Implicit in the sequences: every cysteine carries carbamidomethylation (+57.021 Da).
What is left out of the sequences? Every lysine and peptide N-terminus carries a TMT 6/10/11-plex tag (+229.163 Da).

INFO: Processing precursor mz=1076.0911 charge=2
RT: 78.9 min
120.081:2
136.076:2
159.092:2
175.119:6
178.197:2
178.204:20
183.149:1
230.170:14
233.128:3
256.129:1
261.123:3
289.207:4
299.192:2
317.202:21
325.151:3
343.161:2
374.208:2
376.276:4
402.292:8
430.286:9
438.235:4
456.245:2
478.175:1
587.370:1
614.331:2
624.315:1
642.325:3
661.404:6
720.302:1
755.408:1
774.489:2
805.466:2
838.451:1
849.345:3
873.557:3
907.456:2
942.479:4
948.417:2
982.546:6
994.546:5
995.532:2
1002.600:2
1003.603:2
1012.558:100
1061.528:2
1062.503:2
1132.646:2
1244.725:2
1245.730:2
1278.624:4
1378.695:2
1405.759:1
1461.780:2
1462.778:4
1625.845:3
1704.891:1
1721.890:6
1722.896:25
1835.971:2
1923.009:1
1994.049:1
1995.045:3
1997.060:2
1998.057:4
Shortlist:
1. SIPYGCLEEVIPYLIR, probability 99%
Modifications: only the fixed ones | Molecular formula: C97[13C]4H160N21[15N]O27S | Cleavages seen: 9 of 15 | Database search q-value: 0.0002 | Measured neutral mass: 2150.168 Da | Order not fixed by the main ion series: P3-Y4, G5-C6, L7-E8, P12-I15
Peak labels:
m/z 175.119: y1
m/z 661.404: y5
m/z 774.489: y6
m/z 873.557: y7
m/z 1002.600: y8
m/z 1244.725: y10
m/z 1461.780: y12
m/z 1721.890: y14
m/z 317.202: b1
m/z 430.286: b2
m/z 907.456: b6
m/z 1278.624: b9
m/z 289.207: a1
m/z 402.292: a2
m/z 374.208: IPY internal
m/z 478.175: PYGC internal
m/z 720.302: PYGCLE internal
m/z 136.076: imm Y
m/z 230.170: tag ion
m/z 1003.603: y8 isotope
m/z 1245.730: y10 isotope
m/z 1462.778: y12 isotope

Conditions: The sample under study is from Mus musculus. Sample details: run type: fraction series; material: liver; genotype: Hlcs floxed; time: 24 h fasted; tmt mix: eGFP-injected control and iCre-injected Hlcs liver knockout; fraction: 11. Digestion enzyme: trypsin. Setup: Orbitrap Fusion Lumos, HCD.